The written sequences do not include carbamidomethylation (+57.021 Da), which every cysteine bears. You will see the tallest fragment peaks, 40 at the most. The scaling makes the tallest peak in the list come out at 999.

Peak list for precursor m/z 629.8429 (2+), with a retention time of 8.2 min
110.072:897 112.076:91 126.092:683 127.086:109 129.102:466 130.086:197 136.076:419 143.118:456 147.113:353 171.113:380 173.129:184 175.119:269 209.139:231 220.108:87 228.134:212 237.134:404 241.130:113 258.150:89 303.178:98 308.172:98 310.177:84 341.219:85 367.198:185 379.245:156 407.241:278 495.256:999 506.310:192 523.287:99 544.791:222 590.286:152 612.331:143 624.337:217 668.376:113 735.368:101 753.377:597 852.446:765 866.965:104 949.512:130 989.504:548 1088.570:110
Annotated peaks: y1 147.113; y2 310.177; y3 367.198; y4 523.287; y5 624.337; y6 753.377; y7 852.446; y8 989.504; y8²⁺ 495.256; y9 1088.570; y9²⁺ 544.791; b2 171.113; b4 407.241; b5 506.310; b9 949.512; y1-H2O 129.102; y1-NH3 130.086; y6-H2O 735.368; a2 143.118; a4 379.245; int(VH-CO) 209.139; int(VH) 237.134; imm(H) 110.072; imm(Y) 136.076
Hits:
  GIVHVETK[+27.9949]GYK, probability 0.90
Monoisotopic mass: 1257.6717 Da; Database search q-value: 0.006; Species: Streptomyces coelicolor; Order not fixed by the main ion series: G1-I2

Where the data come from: The sample is from Streptomyces coelicolor. The digest was prepared with trypsin. Run on Q Exactive HF-X, fragmented with HCD.